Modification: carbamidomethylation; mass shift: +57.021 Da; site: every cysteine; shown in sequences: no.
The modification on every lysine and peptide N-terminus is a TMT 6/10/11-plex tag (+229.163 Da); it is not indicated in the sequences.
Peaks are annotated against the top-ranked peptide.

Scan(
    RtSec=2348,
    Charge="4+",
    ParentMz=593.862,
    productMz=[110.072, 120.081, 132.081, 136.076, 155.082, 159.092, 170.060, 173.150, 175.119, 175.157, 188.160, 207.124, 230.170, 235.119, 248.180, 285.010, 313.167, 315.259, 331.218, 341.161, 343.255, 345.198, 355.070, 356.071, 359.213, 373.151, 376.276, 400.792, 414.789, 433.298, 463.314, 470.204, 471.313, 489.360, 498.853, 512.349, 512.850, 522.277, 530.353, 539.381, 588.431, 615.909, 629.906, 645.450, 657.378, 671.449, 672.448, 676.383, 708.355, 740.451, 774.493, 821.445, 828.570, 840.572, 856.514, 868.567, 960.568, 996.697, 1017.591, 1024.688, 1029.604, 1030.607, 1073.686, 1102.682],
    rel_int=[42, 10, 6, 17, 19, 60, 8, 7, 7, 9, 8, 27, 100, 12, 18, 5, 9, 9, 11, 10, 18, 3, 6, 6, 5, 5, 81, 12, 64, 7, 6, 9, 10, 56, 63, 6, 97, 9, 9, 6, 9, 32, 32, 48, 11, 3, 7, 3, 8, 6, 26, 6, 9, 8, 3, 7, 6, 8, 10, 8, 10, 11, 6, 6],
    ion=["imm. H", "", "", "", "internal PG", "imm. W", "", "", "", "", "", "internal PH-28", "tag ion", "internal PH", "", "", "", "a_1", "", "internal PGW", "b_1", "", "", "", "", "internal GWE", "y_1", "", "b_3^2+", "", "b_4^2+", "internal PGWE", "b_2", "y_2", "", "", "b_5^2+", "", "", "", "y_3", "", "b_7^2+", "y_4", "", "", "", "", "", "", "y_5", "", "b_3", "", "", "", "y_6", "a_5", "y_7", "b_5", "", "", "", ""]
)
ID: LQKPVPHPGWEGVLK
ID confidence: 99%
PTMs: only the fixed ones
Formula: C104[13C]12H185N24[15N]3O25
Share of listed intensity explained: 68%
Backbone bonds with an ion: 13 of 14
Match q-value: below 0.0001
Protein match: Carboxylic ester hydrolase (cel.2, A0AB12XWH9)
Position in protein: 61-75
Taxon: Danio rerio
Observed mass: 2371.419 Da

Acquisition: The sample was taken from Danio rerio. Recorded for this sample: material: testis; time: 21 days exposure. Digested with trypsin. The instrument used was Q Exactive.